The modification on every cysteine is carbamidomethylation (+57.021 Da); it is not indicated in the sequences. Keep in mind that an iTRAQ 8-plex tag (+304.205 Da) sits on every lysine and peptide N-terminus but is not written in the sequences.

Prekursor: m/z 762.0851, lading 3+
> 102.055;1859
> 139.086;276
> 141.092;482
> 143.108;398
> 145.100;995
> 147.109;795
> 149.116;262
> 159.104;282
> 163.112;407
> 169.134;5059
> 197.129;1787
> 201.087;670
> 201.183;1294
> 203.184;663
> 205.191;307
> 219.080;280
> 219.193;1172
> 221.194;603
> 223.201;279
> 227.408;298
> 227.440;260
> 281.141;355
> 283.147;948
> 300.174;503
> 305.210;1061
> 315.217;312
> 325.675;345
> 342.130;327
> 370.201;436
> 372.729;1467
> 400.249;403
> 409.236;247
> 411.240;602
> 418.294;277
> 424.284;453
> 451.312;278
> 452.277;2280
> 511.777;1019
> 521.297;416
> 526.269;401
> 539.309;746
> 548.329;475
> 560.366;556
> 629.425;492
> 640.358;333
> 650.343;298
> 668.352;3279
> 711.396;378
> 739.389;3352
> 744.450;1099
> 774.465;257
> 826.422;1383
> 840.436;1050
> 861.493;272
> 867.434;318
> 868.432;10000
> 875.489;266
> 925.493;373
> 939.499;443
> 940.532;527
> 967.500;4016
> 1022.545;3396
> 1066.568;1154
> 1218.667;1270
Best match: FSEAEVVPVPVKDME
Probability correct: 0.99
Mods: only the fixed ones | Calculated monoisotopic mass: 2283.2282 Da | Precursor mass error: +2.3 ppm | Matched intensity: 73% | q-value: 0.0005 | Cleavage: one end was not made by the enzyme | Order taken from the database: P8-V9, K12-E15
Assigned peaks: 826.422 (y4); 925.493 (y5); 1022.545 (y6); 511.777 (y6^2); 1218.667 (y8); 452.277 (b1); 539.309 (b2); 668.352 (b3); 739.389 (b4); 868.432 (b5); 967.500 (b6); 1066.568 (b7); 521.297 (b2-H2O); 650.343 (b3-H2O); 424.284 (a1); 640.358 (a3); 711.396 (a4); 840.436 (a5); 939.499 (a6); 169.134 (internal-VP-CO); 197.129 (internal-VP); 201.087 (internal-EA); 548.329 (internal-KD); 629.425 (internal-PVK); 744.450 (internal-PVKD); 875.489 (internal-PVKDM); 102.055 (E immonium); 305.210 (cleaved tag)

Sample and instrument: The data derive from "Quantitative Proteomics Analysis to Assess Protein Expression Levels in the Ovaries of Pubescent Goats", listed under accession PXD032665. The sample originates from Capra hircus. Digestion enzyme: trypsin. Source instrument: Q Exactive HF.